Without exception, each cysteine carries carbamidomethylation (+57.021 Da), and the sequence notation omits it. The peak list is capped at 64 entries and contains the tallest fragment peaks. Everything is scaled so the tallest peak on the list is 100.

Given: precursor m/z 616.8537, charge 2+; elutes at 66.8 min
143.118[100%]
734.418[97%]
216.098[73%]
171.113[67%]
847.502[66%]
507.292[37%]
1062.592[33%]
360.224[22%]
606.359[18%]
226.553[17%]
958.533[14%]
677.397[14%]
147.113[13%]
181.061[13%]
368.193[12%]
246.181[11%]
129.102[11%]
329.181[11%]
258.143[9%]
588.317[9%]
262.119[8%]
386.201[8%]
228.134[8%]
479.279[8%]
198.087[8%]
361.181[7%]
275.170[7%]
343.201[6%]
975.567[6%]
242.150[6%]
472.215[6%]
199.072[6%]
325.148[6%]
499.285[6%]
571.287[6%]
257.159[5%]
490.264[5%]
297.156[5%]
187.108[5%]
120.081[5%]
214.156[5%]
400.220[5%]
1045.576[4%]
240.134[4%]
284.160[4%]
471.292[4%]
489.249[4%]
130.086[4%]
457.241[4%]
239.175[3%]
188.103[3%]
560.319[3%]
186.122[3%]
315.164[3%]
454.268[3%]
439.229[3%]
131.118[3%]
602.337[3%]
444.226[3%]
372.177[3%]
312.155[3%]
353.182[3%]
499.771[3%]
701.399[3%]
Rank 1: AVSQLGAVFNVK
P(correct): 0.99
Modified residues: none
Chemical formula: C56H93N15O16
Monoisotopic mass: 1231.6925 Da
Matched intensity: 82%
Cleavages seen: 10 of 11
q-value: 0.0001
Source protein: ABC-type Fe3+-hydroxamate transport system, periplasmic component (Ferpe_0795, H9UBL8)
Position in protein: 136-147
Protein's organism: Fervidobacterium pennivorans
Measured neutral mass: 1231.693 Da
Annotated peaks:
147.11 y1
246.18 y2
360.22 y3
507.29 y4
606.36 y5
677.40 y6
734.42 y7
847.50 y8
975.57 y9
1062.59 y10
171.11 b2
258.14 b3
386.20 b4
499.29 b5
129.10 y1-18
130.09 y1-17
490.26 y4-17
958.53 y9-17
240.13 b3-18
368.19 b4-18
143.12 a2
471.29 a5
187.11 int(VS)
188.10 int(SQ-28)
198.09 int(SQ-18)
214.16 int(QL-28)
216.10 int(SQ)
228.13 int(GAV)
242.15 int(QL)
262.12 int(FN)
297.16 int(VSQ-18)
315.16 int(VSQ)
329.18 int(SQL)
120.08 imm F

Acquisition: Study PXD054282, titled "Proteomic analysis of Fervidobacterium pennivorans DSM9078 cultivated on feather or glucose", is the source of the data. Sample source (organism): Fervidobacterium pennivorans DSM 9078. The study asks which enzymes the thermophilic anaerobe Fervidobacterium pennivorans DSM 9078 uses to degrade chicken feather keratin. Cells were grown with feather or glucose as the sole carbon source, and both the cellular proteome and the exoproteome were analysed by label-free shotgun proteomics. Recorded for this sample: strain: DSM 9078; genome: CP003260. Proteolysis was carried out with trypsin. Tandem mass spectra were obtained on Orbitrap Exploris 480.